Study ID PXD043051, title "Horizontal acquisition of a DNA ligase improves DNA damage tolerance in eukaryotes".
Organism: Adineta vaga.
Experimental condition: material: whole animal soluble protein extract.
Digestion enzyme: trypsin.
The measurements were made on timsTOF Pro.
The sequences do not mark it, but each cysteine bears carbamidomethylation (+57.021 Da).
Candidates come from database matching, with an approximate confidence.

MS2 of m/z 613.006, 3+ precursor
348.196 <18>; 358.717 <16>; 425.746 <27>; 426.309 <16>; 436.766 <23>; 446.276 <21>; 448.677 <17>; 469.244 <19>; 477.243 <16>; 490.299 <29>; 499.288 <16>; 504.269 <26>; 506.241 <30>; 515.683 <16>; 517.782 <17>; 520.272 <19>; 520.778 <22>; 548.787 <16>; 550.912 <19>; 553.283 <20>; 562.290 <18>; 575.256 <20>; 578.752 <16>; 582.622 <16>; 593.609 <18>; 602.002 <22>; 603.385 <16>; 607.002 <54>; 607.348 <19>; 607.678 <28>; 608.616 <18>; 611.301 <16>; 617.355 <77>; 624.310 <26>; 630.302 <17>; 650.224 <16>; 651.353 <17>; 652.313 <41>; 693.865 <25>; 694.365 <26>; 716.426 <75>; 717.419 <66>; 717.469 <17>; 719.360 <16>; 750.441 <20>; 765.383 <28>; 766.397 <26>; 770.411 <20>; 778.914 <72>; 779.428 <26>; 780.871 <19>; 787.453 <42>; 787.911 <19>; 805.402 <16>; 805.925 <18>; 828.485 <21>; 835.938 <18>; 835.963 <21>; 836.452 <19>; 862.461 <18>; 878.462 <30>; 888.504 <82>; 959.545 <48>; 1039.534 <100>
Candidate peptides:
* LLDAHTNIATAVLDEIK - very strong, 99%
Modified residues: none | Explained intensity: 30% | Bonds covered: 10 of 16 | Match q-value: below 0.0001 | Precursor neutral mass: 1835.996 Da | Stretches of unproven order: D3-T6, D14-K17
Peaks accounted for:
348.196 <18> = n/a; 358.717 <16> = y6++; 425.746 <27> = n/a; 426.309 <16> = n/a; 436.766 <23> = n/a; 446.276 <21> = n/a; 448.677 <17> = n/a; 469.244 <19> = n/a; 477.243 <16> = n/a; 490.299 <29> = n/a; 499.288 <16> = n/a; 504.269 <26> = y4; 506.241 <30> = n/a; 515.683 <16> = n/a; 517.782 <17> = n/a; 520.272 <19> = n/a; 520.778 <22> = n/a; 548.787 <16> = n/a; 550.912 <19> = n/a; 553.283 <20> = n/a; 562.290 <18> = n/a; 575.256 <20> = n/a; 578.752 <16> = n/a; 582.622 <16> = n/a; 593.609 <18> = n/a; 602.002 <22> = n/a; 603.385 <16> = n/a; 607.002 <54> = precursor-H2O+++; 607.348 <19> = n/a; 607.678 <28> = n/a; 608.616 <18> = n/a; 611.301 <16> = n/a; 617.355 <77> = y5; 624.310 <26> = n/a; 630.302 <17> = n/a; 650.224 <16> = n/a; 651.353 <17> = b6; 652.313 <41> = n/a; 693.865 <25> = n/a; 694.365 <26> = n/a; 716.426 <75> = y6; 717.419 <66> = n/a; 717.469 <17> = n/a; 719.360 <16> = n/a; 750.441 <20> = n/a; 765.383 <28> = b7; 766.397 <26> = n/a; 770.411 <20> = n/a; 778.914 <72> = n/a; 779.428 <26> = n/a; 780.871 <19> = n/a; 787.453 <42> = y7; 787.911 <19> = n/a; 805.402 <16> = n/a; 805.925 <18> = y15++; 828.485 <21> = n/a; 835.938 <18> = n/a; 835.963 <21> = n/a; 836.452 <19> = n/a; 862.461 <18> = y16++; 878.462 <30> = b8; 888.504 <82> = y8; 959.545 <48> = y9; 1039.534 <100> = n/a